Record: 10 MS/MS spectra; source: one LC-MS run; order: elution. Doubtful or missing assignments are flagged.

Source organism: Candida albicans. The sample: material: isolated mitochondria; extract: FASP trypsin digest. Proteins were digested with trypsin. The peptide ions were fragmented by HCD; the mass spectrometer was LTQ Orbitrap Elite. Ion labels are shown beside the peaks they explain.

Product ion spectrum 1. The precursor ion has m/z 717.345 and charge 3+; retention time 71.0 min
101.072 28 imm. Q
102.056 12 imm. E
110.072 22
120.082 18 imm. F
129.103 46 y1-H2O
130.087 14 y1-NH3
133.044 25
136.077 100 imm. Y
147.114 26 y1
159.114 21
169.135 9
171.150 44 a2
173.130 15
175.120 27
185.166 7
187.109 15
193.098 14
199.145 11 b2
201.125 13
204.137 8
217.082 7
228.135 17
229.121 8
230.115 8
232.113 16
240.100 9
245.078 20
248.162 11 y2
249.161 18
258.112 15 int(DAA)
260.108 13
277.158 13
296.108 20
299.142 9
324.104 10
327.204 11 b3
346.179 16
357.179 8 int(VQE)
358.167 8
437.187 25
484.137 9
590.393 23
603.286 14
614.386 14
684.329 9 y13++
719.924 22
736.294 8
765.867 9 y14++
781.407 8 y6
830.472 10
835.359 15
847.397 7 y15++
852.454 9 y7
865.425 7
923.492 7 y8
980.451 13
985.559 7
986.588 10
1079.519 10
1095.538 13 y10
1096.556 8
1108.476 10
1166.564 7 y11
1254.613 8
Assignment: VVQEYYNSAGDAAKEEFTK selected as M+1
Match confidence: confident, 99%
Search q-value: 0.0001

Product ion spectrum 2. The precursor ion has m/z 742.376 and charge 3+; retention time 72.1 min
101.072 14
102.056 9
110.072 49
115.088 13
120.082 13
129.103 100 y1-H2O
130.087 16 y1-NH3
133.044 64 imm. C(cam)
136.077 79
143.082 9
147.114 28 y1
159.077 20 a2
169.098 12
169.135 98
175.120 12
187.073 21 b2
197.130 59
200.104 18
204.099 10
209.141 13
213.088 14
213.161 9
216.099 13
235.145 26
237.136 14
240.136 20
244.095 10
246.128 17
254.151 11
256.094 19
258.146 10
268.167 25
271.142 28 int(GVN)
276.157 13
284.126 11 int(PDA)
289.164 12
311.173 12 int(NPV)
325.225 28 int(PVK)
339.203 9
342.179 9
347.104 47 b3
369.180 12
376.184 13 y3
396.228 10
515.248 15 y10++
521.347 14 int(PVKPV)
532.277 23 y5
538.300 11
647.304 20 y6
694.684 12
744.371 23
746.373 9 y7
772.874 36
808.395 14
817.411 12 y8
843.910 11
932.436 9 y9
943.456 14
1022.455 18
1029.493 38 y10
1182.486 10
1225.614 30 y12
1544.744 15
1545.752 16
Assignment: DAC[Carbamidomethyl]ITNPVKPVPDAVDGVNDK selected as M+1
Match confidence: confident, 98%
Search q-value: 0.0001

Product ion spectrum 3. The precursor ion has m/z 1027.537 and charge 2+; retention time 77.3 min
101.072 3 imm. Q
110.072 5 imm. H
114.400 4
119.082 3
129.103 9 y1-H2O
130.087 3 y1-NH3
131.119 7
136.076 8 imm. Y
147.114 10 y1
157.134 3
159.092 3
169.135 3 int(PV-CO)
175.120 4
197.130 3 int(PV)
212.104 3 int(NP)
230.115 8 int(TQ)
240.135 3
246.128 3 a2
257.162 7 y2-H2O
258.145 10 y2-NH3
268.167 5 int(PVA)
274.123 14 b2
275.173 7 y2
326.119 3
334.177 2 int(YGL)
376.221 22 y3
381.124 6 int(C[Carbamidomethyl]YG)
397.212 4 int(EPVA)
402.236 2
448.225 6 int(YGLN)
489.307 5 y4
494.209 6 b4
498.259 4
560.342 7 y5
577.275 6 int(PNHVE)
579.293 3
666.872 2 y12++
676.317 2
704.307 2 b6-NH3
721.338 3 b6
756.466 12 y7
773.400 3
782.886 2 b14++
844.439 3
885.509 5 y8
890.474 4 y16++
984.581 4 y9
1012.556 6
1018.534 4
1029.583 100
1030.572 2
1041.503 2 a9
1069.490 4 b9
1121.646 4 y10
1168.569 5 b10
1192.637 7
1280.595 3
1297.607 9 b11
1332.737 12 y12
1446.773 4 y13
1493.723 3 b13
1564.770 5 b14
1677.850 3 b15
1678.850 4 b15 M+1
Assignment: LC[Carbamidomethyl]YGLNPNHVEPVAITQK selected as M+1
Match confidence: confident, 99%
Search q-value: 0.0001

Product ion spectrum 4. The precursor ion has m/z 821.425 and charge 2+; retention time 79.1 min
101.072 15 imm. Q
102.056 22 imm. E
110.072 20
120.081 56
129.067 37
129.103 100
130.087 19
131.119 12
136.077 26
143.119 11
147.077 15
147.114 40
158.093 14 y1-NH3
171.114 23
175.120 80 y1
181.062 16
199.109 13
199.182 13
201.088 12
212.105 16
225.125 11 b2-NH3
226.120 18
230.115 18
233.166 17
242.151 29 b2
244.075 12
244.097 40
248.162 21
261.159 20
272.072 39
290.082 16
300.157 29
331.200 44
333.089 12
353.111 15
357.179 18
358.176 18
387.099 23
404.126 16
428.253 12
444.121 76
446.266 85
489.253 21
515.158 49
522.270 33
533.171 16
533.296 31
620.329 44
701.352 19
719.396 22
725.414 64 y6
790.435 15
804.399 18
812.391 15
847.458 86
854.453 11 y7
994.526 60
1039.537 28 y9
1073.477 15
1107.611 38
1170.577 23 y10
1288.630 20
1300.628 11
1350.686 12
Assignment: LQTQMGQEPPAWVR selected as M+1
Match confidence: fairly confident, 85%
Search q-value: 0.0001

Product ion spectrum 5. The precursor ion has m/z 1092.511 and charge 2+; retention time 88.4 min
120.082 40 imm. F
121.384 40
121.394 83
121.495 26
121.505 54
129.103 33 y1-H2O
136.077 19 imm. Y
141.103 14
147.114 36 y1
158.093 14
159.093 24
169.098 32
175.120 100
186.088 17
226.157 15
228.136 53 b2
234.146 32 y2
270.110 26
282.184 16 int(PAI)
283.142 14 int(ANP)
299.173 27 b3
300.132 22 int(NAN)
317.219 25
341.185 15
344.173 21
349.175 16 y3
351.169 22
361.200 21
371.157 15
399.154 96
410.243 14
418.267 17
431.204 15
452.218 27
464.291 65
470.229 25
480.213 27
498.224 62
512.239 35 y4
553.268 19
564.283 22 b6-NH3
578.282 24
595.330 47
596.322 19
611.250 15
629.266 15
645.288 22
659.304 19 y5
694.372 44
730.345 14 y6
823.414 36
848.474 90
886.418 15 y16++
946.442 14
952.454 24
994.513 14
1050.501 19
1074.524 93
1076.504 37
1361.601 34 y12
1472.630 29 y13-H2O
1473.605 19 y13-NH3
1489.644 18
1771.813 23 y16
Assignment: INANPAIQ[Deamidated]NAEDTTAFYDSK
Match confidence: tentative, 45%
Other contenders: INAN[Deamidated]PAIQNAEDTTAFYDSK (doubtful, 25%); INANPAIQN[Deamidated]AEDTTAFYDSK (doubtful, 15%)

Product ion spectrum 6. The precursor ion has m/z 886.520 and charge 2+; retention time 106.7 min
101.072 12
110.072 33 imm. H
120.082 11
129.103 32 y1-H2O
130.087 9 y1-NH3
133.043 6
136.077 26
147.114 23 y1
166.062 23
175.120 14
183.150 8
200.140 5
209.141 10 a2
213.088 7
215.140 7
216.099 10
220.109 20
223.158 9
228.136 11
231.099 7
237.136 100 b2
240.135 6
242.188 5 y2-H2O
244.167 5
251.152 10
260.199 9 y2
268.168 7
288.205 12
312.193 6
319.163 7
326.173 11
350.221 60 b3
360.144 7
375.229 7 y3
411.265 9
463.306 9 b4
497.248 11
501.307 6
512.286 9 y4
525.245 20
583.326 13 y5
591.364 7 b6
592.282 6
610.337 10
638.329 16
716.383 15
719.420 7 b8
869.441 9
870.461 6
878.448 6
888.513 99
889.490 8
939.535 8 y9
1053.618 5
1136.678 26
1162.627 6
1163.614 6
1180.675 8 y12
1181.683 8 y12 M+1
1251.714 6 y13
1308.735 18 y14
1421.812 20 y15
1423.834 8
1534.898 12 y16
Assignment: VHILGAGAIGSLVAHDLK selected as M+1
Match confidence: confident, 99%
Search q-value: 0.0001

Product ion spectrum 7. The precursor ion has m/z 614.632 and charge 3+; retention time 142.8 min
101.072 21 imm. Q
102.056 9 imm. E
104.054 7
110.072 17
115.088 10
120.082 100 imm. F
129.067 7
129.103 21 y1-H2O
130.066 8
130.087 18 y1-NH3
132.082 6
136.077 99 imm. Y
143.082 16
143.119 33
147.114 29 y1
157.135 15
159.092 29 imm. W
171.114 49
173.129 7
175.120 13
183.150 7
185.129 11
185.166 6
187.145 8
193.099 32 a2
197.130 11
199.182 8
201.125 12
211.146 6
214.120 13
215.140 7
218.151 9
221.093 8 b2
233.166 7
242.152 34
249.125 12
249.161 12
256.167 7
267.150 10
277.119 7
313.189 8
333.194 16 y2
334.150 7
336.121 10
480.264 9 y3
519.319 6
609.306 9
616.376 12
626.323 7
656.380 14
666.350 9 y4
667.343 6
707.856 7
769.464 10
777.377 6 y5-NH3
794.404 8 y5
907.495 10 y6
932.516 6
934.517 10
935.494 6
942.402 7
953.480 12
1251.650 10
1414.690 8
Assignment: GYQENDQVIQWFWK selected as M+1
Match confidence: fairly confident, 95%
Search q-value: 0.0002

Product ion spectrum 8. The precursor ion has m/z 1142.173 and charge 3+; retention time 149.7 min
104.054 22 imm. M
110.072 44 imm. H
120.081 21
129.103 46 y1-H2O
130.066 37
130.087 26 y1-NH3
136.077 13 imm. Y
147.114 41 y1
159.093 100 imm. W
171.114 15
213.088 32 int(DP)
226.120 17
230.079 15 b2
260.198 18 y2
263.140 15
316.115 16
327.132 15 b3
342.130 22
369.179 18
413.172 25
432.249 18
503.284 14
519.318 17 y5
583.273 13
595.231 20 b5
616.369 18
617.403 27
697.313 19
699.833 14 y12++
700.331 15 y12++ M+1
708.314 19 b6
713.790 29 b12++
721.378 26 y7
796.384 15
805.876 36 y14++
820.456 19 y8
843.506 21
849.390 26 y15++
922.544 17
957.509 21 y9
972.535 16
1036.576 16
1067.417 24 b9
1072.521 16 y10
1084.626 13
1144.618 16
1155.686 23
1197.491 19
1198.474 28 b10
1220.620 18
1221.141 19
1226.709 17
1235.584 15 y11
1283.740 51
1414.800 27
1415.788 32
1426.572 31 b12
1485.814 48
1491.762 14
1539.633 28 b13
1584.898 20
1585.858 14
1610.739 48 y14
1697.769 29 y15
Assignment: NDPMHIDEDMLDLWSPDYYDHVSDSTALK selected as M+2
Match confidence: confident, 99%
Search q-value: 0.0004

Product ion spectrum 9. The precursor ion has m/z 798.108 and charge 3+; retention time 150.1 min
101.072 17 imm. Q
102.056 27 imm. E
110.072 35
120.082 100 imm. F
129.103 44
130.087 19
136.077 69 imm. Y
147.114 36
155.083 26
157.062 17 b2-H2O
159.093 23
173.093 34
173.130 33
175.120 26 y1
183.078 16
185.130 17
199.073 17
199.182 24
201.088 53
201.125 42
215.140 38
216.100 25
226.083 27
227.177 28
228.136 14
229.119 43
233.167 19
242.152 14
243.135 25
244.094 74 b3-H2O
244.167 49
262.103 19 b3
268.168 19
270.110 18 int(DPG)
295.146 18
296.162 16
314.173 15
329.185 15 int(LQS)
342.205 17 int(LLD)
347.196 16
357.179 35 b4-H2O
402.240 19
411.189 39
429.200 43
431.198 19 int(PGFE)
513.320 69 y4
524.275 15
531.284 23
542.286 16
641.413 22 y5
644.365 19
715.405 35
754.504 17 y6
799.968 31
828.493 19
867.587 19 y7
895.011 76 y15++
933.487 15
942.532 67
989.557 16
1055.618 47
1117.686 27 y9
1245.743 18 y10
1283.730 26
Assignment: SSSLLDPGFELQSYILKPIQR selected as M+1
Match confidence: fairly confident, 90%
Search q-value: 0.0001

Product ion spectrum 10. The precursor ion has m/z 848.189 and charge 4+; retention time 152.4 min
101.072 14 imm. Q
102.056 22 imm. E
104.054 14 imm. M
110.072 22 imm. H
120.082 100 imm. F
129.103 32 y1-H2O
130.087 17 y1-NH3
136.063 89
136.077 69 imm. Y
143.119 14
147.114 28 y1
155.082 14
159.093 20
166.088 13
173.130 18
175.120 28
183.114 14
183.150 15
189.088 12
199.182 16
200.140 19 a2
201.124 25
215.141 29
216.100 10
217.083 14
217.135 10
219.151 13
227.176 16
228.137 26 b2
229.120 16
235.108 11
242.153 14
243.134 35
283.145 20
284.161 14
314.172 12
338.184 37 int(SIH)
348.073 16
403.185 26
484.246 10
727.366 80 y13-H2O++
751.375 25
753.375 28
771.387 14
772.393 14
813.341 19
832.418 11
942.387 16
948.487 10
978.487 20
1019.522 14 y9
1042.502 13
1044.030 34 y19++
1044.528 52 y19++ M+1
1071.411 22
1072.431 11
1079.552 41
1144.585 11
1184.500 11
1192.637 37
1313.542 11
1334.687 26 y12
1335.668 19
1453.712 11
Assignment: LNATVEMQTLSIPGFNSIHPFAPIDQAQGYK selected as M+2
Match confidence: tentative, 45%
Other contenders: LNATVEMQTLSIPGFN[Deamidated]SIHPFAPIDQAQGYK selected as M+1 (doubtful, 10%)